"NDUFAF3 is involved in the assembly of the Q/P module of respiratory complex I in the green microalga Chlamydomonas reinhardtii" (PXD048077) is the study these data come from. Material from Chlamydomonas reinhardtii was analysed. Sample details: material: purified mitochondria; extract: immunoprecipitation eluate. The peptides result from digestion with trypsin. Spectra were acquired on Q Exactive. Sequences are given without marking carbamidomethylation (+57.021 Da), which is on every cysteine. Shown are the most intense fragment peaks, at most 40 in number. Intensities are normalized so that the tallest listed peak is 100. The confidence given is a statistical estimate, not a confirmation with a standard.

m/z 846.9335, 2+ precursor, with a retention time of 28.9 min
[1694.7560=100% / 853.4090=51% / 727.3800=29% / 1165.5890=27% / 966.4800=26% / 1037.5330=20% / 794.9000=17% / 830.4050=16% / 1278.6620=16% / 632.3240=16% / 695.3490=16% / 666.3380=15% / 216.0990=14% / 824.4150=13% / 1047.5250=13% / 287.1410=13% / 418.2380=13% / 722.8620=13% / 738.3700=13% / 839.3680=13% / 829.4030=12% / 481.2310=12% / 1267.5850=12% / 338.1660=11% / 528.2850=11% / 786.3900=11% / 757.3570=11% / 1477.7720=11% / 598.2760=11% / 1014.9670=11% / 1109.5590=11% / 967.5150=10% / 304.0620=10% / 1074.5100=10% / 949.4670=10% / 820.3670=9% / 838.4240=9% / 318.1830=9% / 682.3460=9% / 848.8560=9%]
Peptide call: SQAQLQALDTQYQAK (99%)
Mods: none | Theoretical neutral mass: 1691.8479 Da | Precursor mass error: +2.7 ppm | Matched intensity: 40% | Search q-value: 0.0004 | Protein's organism: Chlamydomonas reinhardtii | Measured neutral mass: 1691.852 Da | Order not fixed by the main ion series: S1-Q2, A3-Q4, T10-K15
Assigned peaks: 738.3700: y6, 853.4090: y7, 966.4800: y8, 1037.5330: y9, 1165.5890: y10, 1278.6620: y11, 1477.7720: y13, 216.0990: b2, 528.2850: b5, 727.3800: b7, 949.4670: y8-17, 695.3490: y12-17^2, 794.9000: y14-17^2, 838.4240: precursor-17^2